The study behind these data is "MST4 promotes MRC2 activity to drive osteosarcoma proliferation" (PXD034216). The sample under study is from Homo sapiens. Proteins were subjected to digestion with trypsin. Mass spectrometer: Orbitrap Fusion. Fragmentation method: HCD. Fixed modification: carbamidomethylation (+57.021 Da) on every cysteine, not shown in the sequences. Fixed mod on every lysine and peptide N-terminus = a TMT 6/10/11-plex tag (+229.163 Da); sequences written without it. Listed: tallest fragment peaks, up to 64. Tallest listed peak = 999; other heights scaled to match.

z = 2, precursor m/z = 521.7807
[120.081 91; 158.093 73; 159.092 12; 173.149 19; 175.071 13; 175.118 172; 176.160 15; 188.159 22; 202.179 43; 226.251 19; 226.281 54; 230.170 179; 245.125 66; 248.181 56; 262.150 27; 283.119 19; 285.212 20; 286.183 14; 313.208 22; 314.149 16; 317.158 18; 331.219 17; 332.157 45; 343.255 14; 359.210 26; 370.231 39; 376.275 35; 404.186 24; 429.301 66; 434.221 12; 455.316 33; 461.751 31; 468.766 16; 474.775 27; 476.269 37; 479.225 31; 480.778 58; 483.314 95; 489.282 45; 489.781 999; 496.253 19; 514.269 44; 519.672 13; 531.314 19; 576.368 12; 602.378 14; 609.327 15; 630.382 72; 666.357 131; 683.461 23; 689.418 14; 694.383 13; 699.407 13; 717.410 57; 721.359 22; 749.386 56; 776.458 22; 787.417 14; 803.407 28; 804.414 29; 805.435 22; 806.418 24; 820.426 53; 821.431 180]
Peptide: M(+15.99)GIFSSR
Confidence: 99%
Modifications: oxidation on M1
Chemical formula: C42[13C]4H76N11[15N]O13S
Calculated mass: 1041.5480 Da
Mass error: -1.1 ppm
Explained intensity: 61%
Cleavages seen: 6 of 6
From protein: Dolichyl-phosphate beta-glucosyltransferase (ALG5, Q9Y673)
Location: 149-155
Measured neutral mass: 1041.547 Da
Ions assigned: y1+ +R 175.118, y2+ +S 262.150, y4+ +FS 496.253, y5+ +I 609.327, y6+ +G 666.357, b2+ +M(+15.99)G 434.221, b4+ +IF 694.383, y1-NH3+ 158.093, y2-NH3+ 245.125, y3-NH3+ 332.157, y4-NH3+ 479.225, b2-CH4SO+ 370.231, b3-CH4SO+ 483.314, b4-CH4SO+ 630.382, b5-CH4SO+ 717.410, prec-CH4SO++ 489.781, Imm-F 120.081, cleaved tag 230.170